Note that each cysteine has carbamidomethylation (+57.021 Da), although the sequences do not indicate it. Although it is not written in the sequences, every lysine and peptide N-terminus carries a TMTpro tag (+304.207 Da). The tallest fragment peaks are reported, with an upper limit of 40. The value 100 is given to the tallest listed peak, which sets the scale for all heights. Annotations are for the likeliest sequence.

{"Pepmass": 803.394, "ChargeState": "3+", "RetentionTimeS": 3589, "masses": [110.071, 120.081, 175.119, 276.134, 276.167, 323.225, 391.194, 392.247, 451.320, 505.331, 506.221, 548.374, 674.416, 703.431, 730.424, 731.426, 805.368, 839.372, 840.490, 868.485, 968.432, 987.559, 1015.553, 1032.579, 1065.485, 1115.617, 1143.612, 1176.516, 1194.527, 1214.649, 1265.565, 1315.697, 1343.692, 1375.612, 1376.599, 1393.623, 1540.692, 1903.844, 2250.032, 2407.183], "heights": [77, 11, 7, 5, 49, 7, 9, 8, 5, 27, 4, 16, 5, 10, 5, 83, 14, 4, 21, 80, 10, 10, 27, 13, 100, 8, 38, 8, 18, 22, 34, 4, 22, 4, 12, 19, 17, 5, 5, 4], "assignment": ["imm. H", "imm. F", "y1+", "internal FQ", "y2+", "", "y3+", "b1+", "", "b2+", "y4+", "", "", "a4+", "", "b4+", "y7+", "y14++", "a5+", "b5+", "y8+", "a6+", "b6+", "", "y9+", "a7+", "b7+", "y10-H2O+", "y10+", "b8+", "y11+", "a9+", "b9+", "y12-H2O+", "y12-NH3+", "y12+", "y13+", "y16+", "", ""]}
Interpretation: SLPEHFQAEPYGLEDDTR
Est. probability: 99%
Modified residues: only the fixed ones
Molecular formula: C100[13C]7H159N25[15N]2O36
Calculated mass: 2407.1617 Da
Matched intensity: 93%
Backbone bonds with an ion: 14 of 17
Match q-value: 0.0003

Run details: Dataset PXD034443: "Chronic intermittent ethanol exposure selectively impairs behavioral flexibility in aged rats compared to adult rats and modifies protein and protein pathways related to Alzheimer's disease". Taxonomy: Rattus norvegicus. Experimental condition: material: hippocampus; time: aged (70 weeks old at start); tmt mix: ethanol gavage and water gavage rats; fraction: 13. The peptides come from proteins digested with trypsin. Spectra were acquired on Q Exactive HF.